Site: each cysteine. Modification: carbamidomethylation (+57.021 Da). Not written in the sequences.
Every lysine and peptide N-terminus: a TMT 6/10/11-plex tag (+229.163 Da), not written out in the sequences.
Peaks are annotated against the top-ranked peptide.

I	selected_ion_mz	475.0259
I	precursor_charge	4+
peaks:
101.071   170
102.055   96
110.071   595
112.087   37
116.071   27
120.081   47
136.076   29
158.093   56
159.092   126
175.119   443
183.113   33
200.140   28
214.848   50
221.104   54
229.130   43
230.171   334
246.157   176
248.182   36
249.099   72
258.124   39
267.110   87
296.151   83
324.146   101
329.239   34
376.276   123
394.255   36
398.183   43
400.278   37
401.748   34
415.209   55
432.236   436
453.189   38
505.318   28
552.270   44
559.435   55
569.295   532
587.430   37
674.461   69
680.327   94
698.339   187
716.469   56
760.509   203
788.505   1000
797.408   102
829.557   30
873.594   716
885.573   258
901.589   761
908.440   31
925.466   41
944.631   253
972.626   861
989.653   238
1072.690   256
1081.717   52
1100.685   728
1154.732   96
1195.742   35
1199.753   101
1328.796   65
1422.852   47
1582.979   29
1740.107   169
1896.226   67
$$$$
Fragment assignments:
y1: 175.119
y2: 246.157
y3: 432.236
y4: 569.295
y5: 698.339
y6: 797.408
y7: 925.466
b1: 587.430
b2: 674.461
b3: 788.505
b4: 901.589
b5: 972.626
b6: 1100.685
b7: 1199.753
b8: 1328.796
y1-NH3: 158.093
y2-NH3: 229.130
y3-NH3: 415.209
y4-NH3: 552.270
y5-H2O: 680.327
y7-NH3: 908.440
a1: 559.435
a3: 760.509
a4: 873.594
a5: 944.631
a6: 1072.690
EH-H2O internal: 249.099
WA internal: 258.124
EH internal: 267.110
HW-CO internal: 296.151
HW internal: 324.146
EHW internal: 453.189
imm(Q): 101.071
imm(E): 102.055
imm(H): 110.071
imm(R-NH3): 112.087
imm(W): 159.092
intact tag: 230.171
Suggested sequence: KSNLAQVEHWAR
P(correct): 99%
Theoretical neutral mass: 1896.0736 Da
Precursor mass error: +0.5 ppm
Matched intensity: 84%
Bond coverage: 11 of 11
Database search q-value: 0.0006
From protein: Pleckstrin homology domain-containing family A member 7 (PLEKHA7, Q6IQ23)
Protein's organism: Homo sapiens
Measured neutral mass: 1896.074 Da
Residues whose order the peaks leave open: none

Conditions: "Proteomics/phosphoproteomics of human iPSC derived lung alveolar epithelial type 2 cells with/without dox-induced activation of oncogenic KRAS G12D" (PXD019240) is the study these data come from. This sample is of Homo sapiens origin. The sample: strain: iPSC line with NKX2-1 GFP and SFTPC tdTomato reporters; material: iPSC-derived alveolar epithelial type 2 cells; genotype: doxycycline-inducible KRAS G12D in AAVS1; extract: whole proteome; tmt mix: doxycycline vs vehicle. Cleaved with trypsin. The data come from Q Exactive HF-X. Peaks come from MaxQuant's processed lists, in which most multiply charged fragments are given as 1+.